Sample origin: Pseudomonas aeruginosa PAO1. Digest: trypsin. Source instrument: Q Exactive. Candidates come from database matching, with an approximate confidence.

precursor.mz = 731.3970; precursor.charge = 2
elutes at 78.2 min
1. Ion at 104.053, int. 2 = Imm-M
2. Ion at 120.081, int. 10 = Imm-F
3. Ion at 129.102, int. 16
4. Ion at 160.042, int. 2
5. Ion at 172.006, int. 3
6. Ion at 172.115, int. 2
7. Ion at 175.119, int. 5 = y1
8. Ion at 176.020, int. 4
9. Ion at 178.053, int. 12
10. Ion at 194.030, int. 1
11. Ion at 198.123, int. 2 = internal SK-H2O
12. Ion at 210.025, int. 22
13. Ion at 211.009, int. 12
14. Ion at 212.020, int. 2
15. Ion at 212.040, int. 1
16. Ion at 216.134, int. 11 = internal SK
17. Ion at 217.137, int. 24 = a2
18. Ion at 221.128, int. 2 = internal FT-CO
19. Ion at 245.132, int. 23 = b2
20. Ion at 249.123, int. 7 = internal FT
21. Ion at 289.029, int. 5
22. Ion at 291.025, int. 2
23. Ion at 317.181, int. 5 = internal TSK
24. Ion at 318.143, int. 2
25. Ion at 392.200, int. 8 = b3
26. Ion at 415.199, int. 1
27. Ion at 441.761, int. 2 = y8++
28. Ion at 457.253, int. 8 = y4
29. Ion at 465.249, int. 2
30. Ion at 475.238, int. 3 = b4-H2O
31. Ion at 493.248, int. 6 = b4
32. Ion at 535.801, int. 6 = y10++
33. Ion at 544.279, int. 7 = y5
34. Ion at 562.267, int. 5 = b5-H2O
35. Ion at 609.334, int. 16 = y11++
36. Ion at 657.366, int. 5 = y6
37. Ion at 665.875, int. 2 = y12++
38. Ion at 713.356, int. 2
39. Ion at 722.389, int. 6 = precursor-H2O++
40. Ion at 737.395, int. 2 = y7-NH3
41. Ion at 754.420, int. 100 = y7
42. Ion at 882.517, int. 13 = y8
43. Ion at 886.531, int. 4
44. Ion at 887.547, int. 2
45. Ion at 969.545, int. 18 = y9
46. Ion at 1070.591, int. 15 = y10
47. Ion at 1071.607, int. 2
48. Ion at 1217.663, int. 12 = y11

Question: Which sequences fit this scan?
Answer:
#1 MLFTSKPLSPQGR (very strong, 99%)

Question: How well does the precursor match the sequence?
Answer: Calculated m/z: 731.3978; error: -1.0 ppm.

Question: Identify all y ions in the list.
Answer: y1, y4, y5, y6, y7, y8, y9, y10, y11 and y12.

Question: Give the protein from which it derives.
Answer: Probable short chain dehydrogenase (PA3330, Q9HYR5), residues 1 to 13.